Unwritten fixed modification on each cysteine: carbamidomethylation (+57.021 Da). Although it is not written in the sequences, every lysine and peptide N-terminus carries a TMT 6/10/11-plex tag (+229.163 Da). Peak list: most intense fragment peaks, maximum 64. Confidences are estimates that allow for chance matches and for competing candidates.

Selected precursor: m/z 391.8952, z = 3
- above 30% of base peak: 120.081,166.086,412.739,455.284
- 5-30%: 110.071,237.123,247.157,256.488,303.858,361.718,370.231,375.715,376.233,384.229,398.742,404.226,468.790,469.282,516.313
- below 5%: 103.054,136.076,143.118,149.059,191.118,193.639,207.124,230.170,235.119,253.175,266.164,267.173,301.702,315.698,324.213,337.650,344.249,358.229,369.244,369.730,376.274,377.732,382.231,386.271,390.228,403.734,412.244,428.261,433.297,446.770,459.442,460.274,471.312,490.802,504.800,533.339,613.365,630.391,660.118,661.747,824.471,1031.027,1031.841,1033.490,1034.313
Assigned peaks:
- y1 +F, 166.086
- y2 +A, 237.123
- b1 +R, 386.271
- b1++, 193.639
- b2 +F, 533.339
- b2++, 267.173
- b3 +P, 630.391
- b3++, 315.698
- b4++ +H, 384.229
- b5 +G, 824.471
- b5++, 412.739
- b6++ +I, 469.282
- b7++ +A, 504.800
- b2-NH3, 516.313
- b3-NH3, 613.365
- b4-NH3++, 375.715
- b5-H2O++, 403.734
- b5-NH3++, 404.226
- b6-H2O++, 460.274
- int(PH-CO), 207.124
- int(PH), 235.119
- immonium H, 110.071
- immonium F, 120.081
- whole tag, 230.170
Candidate: RFPHGIAF
Est. probability: 99%
Modifications: only the fixed ones | Calculated monoisotopic mass: 1172.6658 Da | Intensity explained: 64% | Bond coverage: 7 of 7 | Protein's organism: Mus musculus | Termini: one end was not made by the enzyme | Residues whose order the peaks leave open: none

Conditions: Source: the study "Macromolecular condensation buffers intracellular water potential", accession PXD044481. The biological source of the sample is Mus musculus. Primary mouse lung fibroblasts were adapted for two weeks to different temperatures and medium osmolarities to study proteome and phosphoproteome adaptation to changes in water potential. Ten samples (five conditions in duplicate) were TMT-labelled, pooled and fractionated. Sample conditions: material: primary lung fibroblasts; tmt channels: control, hypoosmotic, hyperosmotic, low temperature, high temperature (duplicates) mixed in one run. Protein digestion was performed with trypsin. Run on Q Exactive, fragmented with HCD.